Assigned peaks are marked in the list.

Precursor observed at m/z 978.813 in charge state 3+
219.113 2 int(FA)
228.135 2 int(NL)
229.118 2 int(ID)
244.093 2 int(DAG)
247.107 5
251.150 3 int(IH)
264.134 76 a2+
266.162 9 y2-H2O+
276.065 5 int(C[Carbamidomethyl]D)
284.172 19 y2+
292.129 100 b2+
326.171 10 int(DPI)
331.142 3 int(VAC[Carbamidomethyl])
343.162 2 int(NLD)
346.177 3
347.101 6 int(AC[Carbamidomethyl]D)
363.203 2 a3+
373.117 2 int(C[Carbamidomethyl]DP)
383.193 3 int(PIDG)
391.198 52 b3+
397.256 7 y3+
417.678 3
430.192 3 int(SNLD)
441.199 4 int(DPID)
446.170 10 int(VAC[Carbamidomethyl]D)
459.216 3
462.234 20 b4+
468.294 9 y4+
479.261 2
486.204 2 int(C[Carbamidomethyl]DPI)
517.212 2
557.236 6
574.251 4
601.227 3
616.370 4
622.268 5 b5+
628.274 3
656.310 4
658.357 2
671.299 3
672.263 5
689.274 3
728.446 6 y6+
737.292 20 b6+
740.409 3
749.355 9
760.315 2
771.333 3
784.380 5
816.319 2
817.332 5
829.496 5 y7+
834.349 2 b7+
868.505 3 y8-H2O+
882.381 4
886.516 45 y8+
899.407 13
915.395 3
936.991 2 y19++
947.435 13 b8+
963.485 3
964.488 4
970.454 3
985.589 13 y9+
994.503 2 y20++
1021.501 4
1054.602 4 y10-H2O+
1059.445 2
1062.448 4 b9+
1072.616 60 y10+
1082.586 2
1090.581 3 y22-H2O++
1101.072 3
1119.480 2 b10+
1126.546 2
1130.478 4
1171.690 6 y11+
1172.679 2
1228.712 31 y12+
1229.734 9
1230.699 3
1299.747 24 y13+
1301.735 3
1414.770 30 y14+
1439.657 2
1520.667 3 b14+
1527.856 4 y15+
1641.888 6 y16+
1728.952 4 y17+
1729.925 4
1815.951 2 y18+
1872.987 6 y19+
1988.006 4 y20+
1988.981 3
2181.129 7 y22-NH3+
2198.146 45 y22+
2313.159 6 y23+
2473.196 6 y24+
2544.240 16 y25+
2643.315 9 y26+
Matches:
#1 [Carbamidomethyl]-YAVAC[Carbamidomethyl]DPIDGSSNLDAGVSVGTIFAIHK | 75%
Neutral mass: 2933.417 Da

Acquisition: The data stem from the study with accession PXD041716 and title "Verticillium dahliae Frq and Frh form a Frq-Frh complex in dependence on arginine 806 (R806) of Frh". The sample was sourced from Verticillium dahliae JR2. The sample: strain: JR2; material: mycelium; medium: simulated xylem medium; time: 2 days; extract: GFP pull-down eluate. The proteins underwent trypsin digestion. The experiment used Q Exactive HF as its mass spectrometer. Fragment peaks have been charge-reduced to 1+ wherever their charge could be determined.